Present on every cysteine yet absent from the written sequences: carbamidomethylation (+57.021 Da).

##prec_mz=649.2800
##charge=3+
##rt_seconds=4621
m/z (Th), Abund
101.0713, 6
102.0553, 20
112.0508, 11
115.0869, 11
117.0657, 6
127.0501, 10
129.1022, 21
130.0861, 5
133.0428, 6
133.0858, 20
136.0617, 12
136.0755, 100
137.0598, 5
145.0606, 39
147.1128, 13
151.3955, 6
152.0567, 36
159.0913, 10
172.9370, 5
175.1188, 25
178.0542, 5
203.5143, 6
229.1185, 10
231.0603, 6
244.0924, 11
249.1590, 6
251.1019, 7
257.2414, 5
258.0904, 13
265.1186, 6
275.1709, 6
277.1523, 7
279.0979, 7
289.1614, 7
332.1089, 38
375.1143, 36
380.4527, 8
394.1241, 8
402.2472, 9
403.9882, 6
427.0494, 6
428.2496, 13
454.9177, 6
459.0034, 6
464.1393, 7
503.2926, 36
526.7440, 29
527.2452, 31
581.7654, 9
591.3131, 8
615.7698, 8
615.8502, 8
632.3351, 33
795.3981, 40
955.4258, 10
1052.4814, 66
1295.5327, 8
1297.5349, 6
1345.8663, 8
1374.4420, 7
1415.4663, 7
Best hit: [+43.0058]-TDDYLDQPCYETINR [very strong]
Mods: carbamylation on the N-terminus
Molecular formula: C81H120N22O32S
Theoretical neutral mass: 1944.8160 Da
Share of listed intensity explained: 63%
Protein match: Rab GDP dissociation inhibitor beta (GDI2, P50395)
Position in protein: 194-208
Observed mass: 1944.818 Da
Labelled peaks: Imm-Q = 101.07, Imm-E = 102.06, a1+ = 117.07, Imm-C(cam) = 133.04, Imm-Y = 136.08, b1+ = 145.06, y1+ = 175.12, int(LD) = 229.12, int(DD) = 231.06, int(DQ) = 244.09, int(YL-CO) = 249.16, int(DY-CO) = 251.10, int(PC) = 258.09, int(YL) = 277.15, int(DY) = 279.10, y2+ = 289.16, b3+ = 375.11, int(DDY) = 394.12, y3+ = 402.25, y4+ = 503.29, y8++ = 526.74, y8++ iso1 = 527.25, y9-H2O++ = 581.77, y5+ = 632.34, y6+ = 795.40, y7+ = 955.43, y8+ = 1052.48

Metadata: organism=Homo sapiens. Experimental condition: method: Q Exactive. The protease here was trypsin. Fragment ions were generated by HCD.